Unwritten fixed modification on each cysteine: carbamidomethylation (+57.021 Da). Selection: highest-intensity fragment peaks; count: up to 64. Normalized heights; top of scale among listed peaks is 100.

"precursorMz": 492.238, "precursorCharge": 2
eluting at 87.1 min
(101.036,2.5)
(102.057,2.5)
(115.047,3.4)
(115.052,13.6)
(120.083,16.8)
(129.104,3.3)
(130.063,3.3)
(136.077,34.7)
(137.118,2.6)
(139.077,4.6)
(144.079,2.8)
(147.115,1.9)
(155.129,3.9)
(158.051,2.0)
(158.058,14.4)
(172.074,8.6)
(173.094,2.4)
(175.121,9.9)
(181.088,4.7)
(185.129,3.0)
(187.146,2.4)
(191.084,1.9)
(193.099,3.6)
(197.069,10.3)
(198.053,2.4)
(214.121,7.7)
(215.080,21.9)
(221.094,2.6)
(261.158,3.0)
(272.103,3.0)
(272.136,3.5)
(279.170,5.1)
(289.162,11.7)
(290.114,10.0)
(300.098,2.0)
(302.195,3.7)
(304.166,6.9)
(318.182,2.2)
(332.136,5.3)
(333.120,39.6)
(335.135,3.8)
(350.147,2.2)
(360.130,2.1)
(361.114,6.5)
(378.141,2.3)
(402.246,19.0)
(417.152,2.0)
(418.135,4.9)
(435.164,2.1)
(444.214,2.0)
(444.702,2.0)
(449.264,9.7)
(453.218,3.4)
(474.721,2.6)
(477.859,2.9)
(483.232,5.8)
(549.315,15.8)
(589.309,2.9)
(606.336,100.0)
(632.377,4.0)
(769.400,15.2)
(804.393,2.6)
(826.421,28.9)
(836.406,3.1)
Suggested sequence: [Carbamyl]-NGYGFINR, 0.99
Modified residues: carbamylation on the N-terminus; Matched intensity: 65%
Fragment annotation: 120.083 [immonium F], 130.063 [a1], 136.077 [immonium Y], 158.058 [b1], 175.121 [y1], 193.099 [internal-GY-CO], 197.069 [b2-H2O], 198.053 [b2-NH3], 215.080 [b2], 221.094 [internal-GY], 261.158 [internal-FI], 272.136 [y2-NH3], 289.162 [y2], 318.182 [internal-GFI], 350.147 [a3], 360.130 [b3-H2O], 361.114 [b3-NH3], 378.141 [b3], 402.246 [y3], 417.152 [b4-H2O], 418.135 [b4-NH3], 435.164 [b4], 483.232 [precursor-H2O^2], 549.315 [y4], 589.309 [y5-NH3], 606.336 [y5], 769.400 [y6], 826.421 [y7]

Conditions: The sample under study is from Homo sapiens. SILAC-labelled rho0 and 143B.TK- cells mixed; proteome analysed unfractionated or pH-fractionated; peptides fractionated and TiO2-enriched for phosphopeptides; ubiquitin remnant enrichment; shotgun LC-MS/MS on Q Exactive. Experimental condition: material: cells; strain: 143B.TK- and its rho0 derivative (mixed); method: SILAC labelling, Q Exactive; silac mix: rho0 cells versus parental 143B.TK- cells. Cleaved with trypsin. For these spectra the fragmentation method was HCD.